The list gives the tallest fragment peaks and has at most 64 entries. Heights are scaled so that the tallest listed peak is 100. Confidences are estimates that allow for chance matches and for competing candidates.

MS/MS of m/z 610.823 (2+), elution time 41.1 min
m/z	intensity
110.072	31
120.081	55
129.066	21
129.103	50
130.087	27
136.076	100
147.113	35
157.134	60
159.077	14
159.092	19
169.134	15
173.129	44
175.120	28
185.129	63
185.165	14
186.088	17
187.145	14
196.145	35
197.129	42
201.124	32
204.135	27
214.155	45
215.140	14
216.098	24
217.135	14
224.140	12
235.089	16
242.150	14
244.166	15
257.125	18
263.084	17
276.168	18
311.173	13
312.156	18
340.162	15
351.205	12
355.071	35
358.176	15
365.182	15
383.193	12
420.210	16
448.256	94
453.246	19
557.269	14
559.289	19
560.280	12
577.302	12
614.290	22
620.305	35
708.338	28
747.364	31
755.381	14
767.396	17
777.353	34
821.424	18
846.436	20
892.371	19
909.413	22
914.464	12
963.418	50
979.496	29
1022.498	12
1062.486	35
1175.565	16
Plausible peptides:
1. QISALMEPFGK [0.99]
Formula: C55H89N13O16S
Theoretical neutral mass: 1219.6271 Da
Backbone bonds with an ion: 8 of 10
From protein: FAST kinase domain-containing protein 3, mitochondrial (FASTKD3, Q14CZ7)
Protein positions: 407-417
Species: Homo sapiens
Observed mass: 1219.631 Da
Peak labels: 147.113 is y(1) | 204.135 is y(2) | 351.205 is y(3) | 448.256 is y(4) | 577.302 is y(5) | 708.338 is y(6) | 821.424 is y(7) | 979.496 is y(9) | 242.150 is b(2) | 129.103 is y(1)-H2O | 130.087 is y(1)-NH3 | 559.289 is y(5)-H2O | 224.140 is b(2)-H2O | 311.173 is b(3)-H2O | 312.156 is b(3)-NH3 | 383.193 is b(4)-NH3 | 755.381 is b(7)-H2O | 214.155 is a(2) | 120.081 is immonium F

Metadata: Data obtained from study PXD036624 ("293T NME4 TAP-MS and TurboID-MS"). Organism: Homo sapiens. Conditions of this sample: strain: HEK293T; material: cells; treatment: bait: NME4. Digestion was done with trypsin. Instrument used: Q Exactive HF. Fragmentation used: HCD.